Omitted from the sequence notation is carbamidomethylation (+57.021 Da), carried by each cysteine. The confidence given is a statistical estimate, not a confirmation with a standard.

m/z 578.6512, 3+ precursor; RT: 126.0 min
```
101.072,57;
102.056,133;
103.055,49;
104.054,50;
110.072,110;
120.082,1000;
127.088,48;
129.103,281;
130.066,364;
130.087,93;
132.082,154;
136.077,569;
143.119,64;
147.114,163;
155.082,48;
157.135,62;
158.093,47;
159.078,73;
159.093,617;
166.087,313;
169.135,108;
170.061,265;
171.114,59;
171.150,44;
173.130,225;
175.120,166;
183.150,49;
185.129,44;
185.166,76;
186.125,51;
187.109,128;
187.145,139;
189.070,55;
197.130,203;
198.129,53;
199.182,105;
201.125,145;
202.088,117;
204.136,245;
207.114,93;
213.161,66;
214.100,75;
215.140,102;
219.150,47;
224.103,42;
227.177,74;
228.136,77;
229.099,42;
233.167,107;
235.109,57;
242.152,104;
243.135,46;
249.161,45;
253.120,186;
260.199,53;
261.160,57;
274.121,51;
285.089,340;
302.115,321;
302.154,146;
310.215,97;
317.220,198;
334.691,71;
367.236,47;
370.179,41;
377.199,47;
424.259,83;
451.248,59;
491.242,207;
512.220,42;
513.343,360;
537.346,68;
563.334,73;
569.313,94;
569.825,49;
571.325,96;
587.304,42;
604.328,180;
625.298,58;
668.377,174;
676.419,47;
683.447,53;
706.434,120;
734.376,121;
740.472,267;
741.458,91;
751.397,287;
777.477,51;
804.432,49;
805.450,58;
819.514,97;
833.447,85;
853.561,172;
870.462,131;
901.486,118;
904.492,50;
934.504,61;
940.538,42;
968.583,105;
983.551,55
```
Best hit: KLDVIGDEIFINAMR
Match confidence: 0.90
Molecular formula: C77H128N20O23S | Calculated mass: 1732.9182 Da | Bond coverage: 6 of 14 | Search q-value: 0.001
Peak identities: 175.120 y1 | 377.199 y3 | 491.242 y4 | 604.328 y5 | 751.397 y6 | 870.462 b8 | 983.551 b9 | 158.093 y1-NH3 | 587.304 y5-NH3 | 734.376 y6-NH3 | 102.056 imm(E) | 104.054 imm(M) | 120.082 imm(F)
Another precursor seems to contribute: WDLGGLPVIGK (2+), giving 147.114 y1 | 204.136 y2 | 302.115 b2 | 317.220 y3 | 513.343 y5 | 683.447 y7 | 740.472 y8 | 853.561 y9 | 968.583 y10

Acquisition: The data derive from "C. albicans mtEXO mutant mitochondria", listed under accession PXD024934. The sample comes from Candida albicans. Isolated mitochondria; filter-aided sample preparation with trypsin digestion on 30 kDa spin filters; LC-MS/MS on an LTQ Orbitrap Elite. Protease for the digest: trypsin. Measured on LTQ Orbitrap Elite (HCD).